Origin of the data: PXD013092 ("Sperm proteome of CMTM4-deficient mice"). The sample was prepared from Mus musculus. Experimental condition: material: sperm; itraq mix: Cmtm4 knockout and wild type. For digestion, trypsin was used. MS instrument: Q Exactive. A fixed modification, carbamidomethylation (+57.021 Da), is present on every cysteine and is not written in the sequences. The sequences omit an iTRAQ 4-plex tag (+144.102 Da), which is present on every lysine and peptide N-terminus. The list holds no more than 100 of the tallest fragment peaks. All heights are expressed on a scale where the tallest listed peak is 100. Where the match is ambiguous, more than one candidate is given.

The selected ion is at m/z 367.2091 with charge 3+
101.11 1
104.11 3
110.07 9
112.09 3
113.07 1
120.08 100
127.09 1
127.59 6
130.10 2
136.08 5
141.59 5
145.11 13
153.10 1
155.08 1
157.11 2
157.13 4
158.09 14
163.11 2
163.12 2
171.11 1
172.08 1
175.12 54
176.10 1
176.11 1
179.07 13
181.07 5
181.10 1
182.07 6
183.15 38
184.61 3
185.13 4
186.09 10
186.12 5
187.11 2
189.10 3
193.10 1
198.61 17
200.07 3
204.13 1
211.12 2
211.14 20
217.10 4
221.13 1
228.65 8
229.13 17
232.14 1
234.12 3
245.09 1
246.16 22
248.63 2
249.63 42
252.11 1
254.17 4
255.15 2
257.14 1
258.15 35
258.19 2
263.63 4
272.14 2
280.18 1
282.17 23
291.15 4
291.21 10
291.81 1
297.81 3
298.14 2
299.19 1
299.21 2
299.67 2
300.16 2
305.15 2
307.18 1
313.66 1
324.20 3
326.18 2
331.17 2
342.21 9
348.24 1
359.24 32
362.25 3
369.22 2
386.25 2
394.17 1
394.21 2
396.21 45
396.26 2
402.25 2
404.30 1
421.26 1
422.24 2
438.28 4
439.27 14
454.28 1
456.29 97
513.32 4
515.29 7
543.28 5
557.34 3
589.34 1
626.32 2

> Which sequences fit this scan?
1. HNFTPLAR | almost certain

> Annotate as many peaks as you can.
* 175.12 = y1
* 246.16 = y2
* 359.24 = y3
* 456.29 = y4
* 228.65 = y4^2
* 557.34 = y5
* 282.17 = b1
* 141.59 = b1^2
* 396.21 = b2
* 198.61 = b2^2
* 543.28 = b3
* 272.14 = b3^2
* 157.11 = y1-H2O
* 158.09 = y1-NH3
* 229.13 = y2-NH3
* 342.21 = y3-NH3
* 438.28 = y4-H2O
* 439.27 = y4-NH3
* 263.63 = b3-NH3^2
* 626.32 = b4-H2O
* 313.66 = b4-H2O^2
* 254.17 = a1
* 515.29 = a3
* 157.13 = int LA-CO
* 183.15 = int PL-CO
* 185.13 = int LA
* 211.14 = int PL
* 110.07 = imm H
* 112.09 = imm R-NH3
* 120.08 = imm F
* 145.11 = cleaved tag

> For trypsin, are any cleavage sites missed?
Missed cleavages: none.

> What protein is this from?
3-ketoacyl-CoA thiolase, mitochondrial (Acaa2, Q8BWT1), residues 271 to 278.